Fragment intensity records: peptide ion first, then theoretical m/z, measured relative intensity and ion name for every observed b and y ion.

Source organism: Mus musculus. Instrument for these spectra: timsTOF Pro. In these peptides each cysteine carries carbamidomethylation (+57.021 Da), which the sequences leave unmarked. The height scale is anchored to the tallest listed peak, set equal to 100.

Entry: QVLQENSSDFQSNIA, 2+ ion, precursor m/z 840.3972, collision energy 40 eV
Peak: 341.218 / 60 "b3"
Peak: 404.214 / 82 "y4"
Peak: 469.277 / 100 "b4"
Peak: 532.273 / 75 "y5"
Peak: 598.320 / 77 "b5"
Peak: 679.341 / 80 "y6"
Peak: 712.362 / 9 "b6"
Peak: 794.368 / 53 "y7"
Peak: 799.394 / 37 "b7"
Peak: 886.427 / 51 "b8"
Peak: 1001.453 / 40 "b9"

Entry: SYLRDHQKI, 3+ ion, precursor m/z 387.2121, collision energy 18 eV
Peak: 386.690 / 19 "b6(2+)"
Peak: 388.255 / 26 "y3"
Peak: 398.725 / 26 "y6(2+)"
Peak: 450.720 / 31 "b7(2+)"
Peak: 455.267 / 100 "y7(2+)"
Peak: 514.767 / 31 "b8(2+)"
Peak: 520.288 / 33 "b4"
Peak: 525.314 / 24 "y4"
Peak: 536.799 / 58 "y8(2+)"
Peak: 635.315 / 22 "b5"
Peak: 640.341 / 13 "y5"
Peak: 772.374 / 13 "b6"
Peak: 796.442 / 4 "y6"
Peak: 900.432 / 13 "b7"

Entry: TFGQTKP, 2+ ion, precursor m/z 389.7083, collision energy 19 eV
Peak: 345.213 / 82 "y3"
Peak: 434.203 / 51 "b4"
Peak: 473.272 / 56 "y4"
Peak: 530.293 / 100 "y5"
Peak: 535.251 / 26 "b5"
Peak: 663.346 / 48 "b6"
Peak: 677.362 / 86 "y6"

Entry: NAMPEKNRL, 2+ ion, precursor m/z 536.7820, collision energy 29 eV
Peak: 317.128 / 25 "b3"
Peak: 402.246 / 10 "y3"
Peak: 414.181 / 7 "b4"
Peak: 530.341 / 9 "y4"
Peak: 659.383 / 19 "y5"
Peak: 756.436 / 100 "y6"
Peak: 887.477 / 29 "y7"
Peak: 958.514 / 9 "y8"

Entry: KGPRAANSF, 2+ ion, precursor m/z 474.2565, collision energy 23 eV
Peak: 439.278 / 99 "b4"
Peak: 509.235 / 90 "y5"
Peak: 510.315 / 45 "b5"
Peak: 581.352 / 52 "b6"
Peak: 665.337 / 22 "y6"
Peak: 695.395 / 68 "b7"
Peak: 762.389 / 43 "y7"
Peak: 782.427 / 38 "b8"
Peak: 819.411 / 100 "y8"

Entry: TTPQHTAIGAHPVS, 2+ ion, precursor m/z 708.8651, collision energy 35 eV
Peak: 302.171 / 88 "y3"
Peak: 439.230 / 61 "y4"
Peak: 565.273 / 49 "b5"
Peak: 567.289 / 52 "y6"
Peak: 666.321 / 82 "b6"
Peak: 680.373 / 82 "y7"
Peak: 737.358 / 69 "b7"
Peak: 751.410 / 100 "y8"
Peak: 850.442 / 87 "b8"
Peak: 852.457 / 62 "y9"
Peak: 907.463 / 89 "b9"
Peak: 978.500 / 89 "b10"
Peak: 989.516 / 34 "y10"

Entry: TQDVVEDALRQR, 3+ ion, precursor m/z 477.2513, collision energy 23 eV
Peak: 345.140 / 18 "b3"
Peak: 379.717 / 28 "y6(2+)"
Peak: 444.209 / 29 "b4"
Peak: 444.238 / 56 "y7(2+)"
Peak: 459.279 / 21 "y3"
Peak: 493.773 / 53 "y8(2+)"
Peak: 543.277 / 44 "b5"
Peak: 543.307 / 79 "y9(2+)"
Peak: 600.820 / 100 "y10(2+)"
Peak: 643.400 / 19 "y5"
Peak: 664.849 / 52 "y11(2+)"
Peak: 787.347 / 9 "b7"

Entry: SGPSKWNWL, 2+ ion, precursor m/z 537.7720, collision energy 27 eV
Peak: 318.181 / 34 "y2"
Peak: 329.146 / 11 "b4"
Peak: 432.224 / 11 "y3"
Peak: 457.241 / 20 "b5"
Peak: 618.303 / 16 "y4"
Peak: 643.320 / 21 "b6"
Peak: 746.398 / 40 "y5"
Peak: 757.363 / 100 "b7"
Peak: 833.430 / 21 "y6"
Peak: 930.483 / 21 "y7"
Peak: 943.442 / 41 "b8"
Peak: 987.505 / 5 "y8"

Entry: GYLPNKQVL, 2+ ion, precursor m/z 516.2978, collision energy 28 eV
Peak: 334.176 / 27 "b3"
Peak: 431.229 / 25 "b4"
Peak: 487.324 / 17 "y4"
Peak: 601.367 / 27 "y5"
Peak: 673.367 / 21 "b6"
Peak: 698.420 / 100 "y6"
Peak: 801.425 / 63 "b7"
Peak: 811.504 / 27 "y7"
Peak: 900.494 / 28 "b8"